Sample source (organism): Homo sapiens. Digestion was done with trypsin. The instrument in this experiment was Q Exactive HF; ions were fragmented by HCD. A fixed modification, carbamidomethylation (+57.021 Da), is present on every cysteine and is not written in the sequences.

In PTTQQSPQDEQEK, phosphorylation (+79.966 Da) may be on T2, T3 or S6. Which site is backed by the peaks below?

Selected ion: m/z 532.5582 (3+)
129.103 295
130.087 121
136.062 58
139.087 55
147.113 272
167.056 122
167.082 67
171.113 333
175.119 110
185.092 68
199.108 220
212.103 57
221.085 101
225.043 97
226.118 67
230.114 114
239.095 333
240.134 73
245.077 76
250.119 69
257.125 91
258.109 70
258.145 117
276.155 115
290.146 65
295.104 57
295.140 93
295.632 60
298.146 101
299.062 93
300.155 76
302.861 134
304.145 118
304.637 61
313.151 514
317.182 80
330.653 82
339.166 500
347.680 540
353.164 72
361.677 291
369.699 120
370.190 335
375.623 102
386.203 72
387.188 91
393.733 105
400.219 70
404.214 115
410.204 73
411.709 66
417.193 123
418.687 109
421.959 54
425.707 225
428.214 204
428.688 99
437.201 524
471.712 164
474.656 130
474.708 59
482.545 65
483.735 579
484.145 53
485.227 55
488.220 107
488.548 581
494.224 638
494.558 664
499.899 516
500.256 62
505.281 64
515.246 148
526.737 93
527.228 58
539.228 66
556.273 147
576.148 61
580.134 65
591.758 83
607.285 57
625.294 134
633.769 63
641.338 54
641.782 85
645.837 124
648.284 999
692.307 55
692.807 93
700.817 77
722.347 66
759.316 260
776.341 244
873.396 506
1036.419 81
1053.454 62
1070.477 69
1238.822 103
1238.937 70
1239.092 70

There is a fit between b3 at 300.155, b4 at 428.214 and b5 at 556.273 and S6, and none between b3 at 300.155, b4 at 428.214 and b5 at 556.273 and T3. Take b2 at 199.108, b4 at 428.214 and b5 at 556.273: this evidence fits S6 and not T2. The site of modification is S6; the peptide is PTTQQS[+79.9663]PQDEQEK.

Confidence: 99%
Matched peaks: 648.284: y5, 437.201: y7++, 499.899: precursor-H3PO4+++, 873.396: y7, 171.113: a2, 129.103: y1-H2O, 147.113: y1, 759.316: y6-NH3, 776.341: y6, 199.108: b2, 428.214: b4, 471.712: y8-H3PO4++, 515.246: y4-H2O, 556.273: b5, 625.294: b6-H3PO4, 130.087: y1-NH3, 258.145: y2-H2O, 276.155: y2, 404.214: y3, 428.688: y7-NH3++, 387.188: y3-NH3, 700.817: y12-H3PO4++, 300.155: b3, 410.204: b4-H2O, 386.203: y3-H2O, 400.219: a4, 1070.477: y9-H3PO4, 722.347: b7-H3PO4